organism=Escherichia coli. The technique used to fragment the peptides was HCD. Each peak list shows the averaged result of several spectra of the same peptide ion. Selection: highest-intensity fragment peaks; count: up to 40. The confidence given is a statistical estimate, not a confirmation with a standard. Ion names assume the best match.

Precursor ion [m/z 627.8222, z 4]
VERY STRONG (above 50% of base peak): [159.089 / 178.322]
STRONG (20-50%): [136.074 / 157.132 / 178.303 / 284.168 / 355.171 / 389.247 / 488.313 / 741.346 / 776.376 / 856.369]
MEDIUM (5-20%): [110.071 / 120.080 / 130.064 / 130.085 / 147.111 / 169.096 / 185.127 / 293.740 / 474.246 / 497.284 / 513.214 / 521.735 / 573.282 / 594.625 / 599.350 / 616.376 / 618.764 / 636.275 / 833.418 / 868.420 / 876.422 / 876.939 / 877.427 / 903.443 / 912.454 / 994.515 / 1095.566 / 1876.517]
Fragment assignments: immonium H 110.07 | immonium F 120.08 | immonium Y 136.07 | a2 157.13 | immonium W 159.09 | internal-PA 169.10 | b2 185.13 | internal-PAW 355.17 | y3 389.25 | y4 488.31 | internal-PAWFA 573.28 | y5-17 599.35 | y5 616.38 | y13^2 776.38 | y15^2 876.42 | y16-17^2 903.44 | y8 994.52 | y9 1095.57
Interpretation: ALPAWFASLGDFHTSQYQVLTR
Chance of being right: 90%
Mods: none
Source protein: Protein AmpE (ampE, P0AE14)
Order not fixed by the main ion series: A1-L2, P3-A7, S8-L9, G10-H13, S15-Y17, L20-R22